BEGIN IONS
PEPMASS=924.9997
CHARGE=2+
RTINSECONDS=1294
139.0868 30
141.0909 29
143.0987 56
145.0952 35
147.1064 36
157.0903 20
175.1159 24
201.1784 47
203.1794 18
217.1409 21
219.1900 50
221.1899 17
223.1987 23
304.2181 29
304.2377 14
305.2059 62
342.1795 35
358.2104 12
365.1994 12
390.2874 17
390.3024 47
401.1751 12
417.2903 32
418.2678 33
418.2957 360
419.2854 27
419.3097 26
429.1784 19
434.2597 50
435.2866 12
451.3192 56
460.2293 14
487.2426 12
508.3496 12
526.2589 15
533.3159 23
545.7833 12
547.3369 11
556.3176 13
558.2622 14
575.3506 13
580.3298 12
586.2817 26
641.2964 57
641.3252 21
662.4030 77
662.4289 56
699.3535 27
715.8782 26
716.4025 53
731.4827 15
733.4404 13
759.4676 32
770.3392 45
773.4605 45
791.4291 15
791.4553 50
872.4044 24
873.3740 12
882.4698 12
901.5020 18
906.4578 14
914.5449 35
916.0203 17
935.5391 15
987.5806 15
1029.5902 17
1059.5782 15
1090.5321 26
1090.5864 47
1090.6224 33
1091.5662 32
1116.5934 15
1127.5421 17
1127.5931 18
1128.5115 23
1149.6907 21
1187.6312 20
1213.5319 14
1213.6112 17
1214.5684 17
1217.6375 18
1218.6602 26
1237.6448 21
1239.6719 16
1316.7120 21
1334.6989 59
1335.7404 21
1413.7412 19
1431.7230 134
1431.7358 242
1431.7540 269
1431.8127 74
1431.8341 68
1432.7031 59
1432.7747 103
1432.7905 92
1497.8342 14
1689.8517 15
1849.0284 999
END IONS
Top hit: (+304.21)-LPPFPSDEPGGK(+304.21)
Conf.: very high, 99%
Elemental formula: C71[13C]14H133N19[15N]2O24; Precursor error: -21.3 ppm; Share of listed intensity explained: 47%; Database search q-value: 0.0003; Measured neutral mass: 1847.985 Da; Order not shown by the fragments: P5-D7, P9-G10
Assignments:
342.1795	int(PPF)
390.3024	a(1)
418.2957	b(1)
451.3192	y(1)
508.3496	y(2)
545.7833	y(8)^2+
641.2964	int(PPFPSD)
662.4030	y(4)
759.4676	b(4)
773.4605	y(5)-18
791.4553	y(5)
916.0203	parent-18^2+
1090.5864	y(8)
1187.6312	b(8)
1237.6448	y(9)
1334.6989	y(10)
1413.7412	y(11)-18
1431.7358	y(11)
1849.0284	parent

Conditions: Source species: Arachis hypogaea. Sample conditions: run type: fraction series; material: shell; extract: high-pH reversed-phase peptide fraction; itraq channels: mixed treatment conditions. Protein cleavage by trypsin. Acquired on TripleTOF 5600.